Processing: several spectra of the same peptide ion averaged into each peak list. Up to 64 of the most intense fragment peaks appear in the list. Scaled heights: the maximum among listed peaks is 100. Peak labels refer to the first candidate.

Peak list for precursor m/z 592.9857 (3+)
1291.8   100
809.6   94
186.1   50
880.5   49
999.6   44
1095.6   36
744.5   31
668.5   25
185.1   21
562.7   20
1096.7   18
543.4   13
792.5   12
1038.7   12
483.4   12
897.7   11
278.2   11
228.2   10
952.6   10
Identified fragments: 792.5 is y6-NH3, 809.6 is y6, 880.5 is y7, 897.7 is b11, 1038.7 is y9, 1095.6 is y10, 1096.7 is y10 iso1, 1291.8 is y12
Best hit: SAAAGKPVGSAAYNLMLR (fairly high, 90%)
Modifications: none
Chemical formula: C77H129N23O23S
Share of listed intensity explained: 57%
Cleavages seen: 5 of 17
Order taken from the database: S1-K6, P7-V8, S10-A11, Y13-R18

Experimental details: The sample was obtained from Zea mays. Dissociation method: HCD. Fragments were measured at unit resolution, so match them within 0.5 m/z.